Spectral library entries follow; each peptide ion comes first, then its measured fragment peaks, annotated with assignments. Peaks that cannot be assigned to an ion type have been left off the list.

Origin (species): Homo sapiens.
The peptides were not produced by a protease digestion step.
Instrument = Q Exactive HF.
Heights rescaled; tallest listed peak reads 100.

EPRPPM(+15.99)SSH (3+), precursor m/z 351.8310
84.045 5 imm(E-H2O)
110.072 18 imm(H)
112.087 2 imm(R-NH3)
156.077 37 y1
156.569 2 y3-H2O 2+
175.072 2 int SS
209.092 2 b2-H2O
225.099 4 y2-H2O
243.109 8 y2
312.130 4 y3-H2O
330.141 15 y3
365.193 100 b3-H2O
413.178 6 y4-CH4SO
462.246 25 b4-H2O
477.176 9 y4
510.231 8 y5-CH4SO
574.229 7 y5
660.346 8 b6-CH4SO
ID confidence: confident, 99%

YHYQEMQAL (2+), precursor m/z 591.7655
84.045 54 imm(E-H2O)
86.097 98 imm(L/I)
101.072 40 imm(Q)
104.054 47 imm(M)
110.072 100 imm(H)
132.102 66 y1
136.076 44 imm(Y)
203.140 33 y2
301.130 30 b2
464.195 16 b3
575.230 53 b4-NH3
721.298 76 b5
852.333 39 b6
980.394 20 b7
ID confidence: confident, 99%

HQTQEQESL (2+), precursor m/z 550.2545
84.045 44 imm(E-H2O)
86.097 100 imm(L/I)
101.071 23 imm(Q)
102.055 28 imm(E)
110.072 74 imm(H)
132.102 63 y1
201.123 8 y2-H2O
219.134 62 y2
249.098 8 b2-NH3
266.125 27 b2
367.172 11 b3
495.231 26 b4
624.272 40 b5
752.333 41 b6
881.376 34 b7
ID confidence: confident, 99%

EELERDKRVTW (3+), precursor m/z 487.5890
159.092 18 imm(W)
231.098 14 a2
241.083 17 b2-H2O
754.338 16 b6-H2O
960.542 15 y7
1089.586 29 y8
1202.667 100 y9
1256.664 71 b10
1313.703 14 y10-H2O
1331.717 32 y10
ID confidence: confident, 99%

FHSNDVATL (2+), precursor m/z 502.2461
72.082 50 imm(V)
74.061 85 imm(T)
86.097 100 imm(L/I)
110.072 16 imm(H)
120.081 12 imm(F)
132.102 60 y1
173.092 15 int AT
215.140 10 y2-H2O
233.150 57 y2
257.140 13 a2
285.135 43 b2
286.177 16 y3-H2O
317.109 9 int SND
583.227 13 b5-H2O
601.239 37 b5
700.304 23 b6
771.346 17 b7
ID confidence: confident, 99%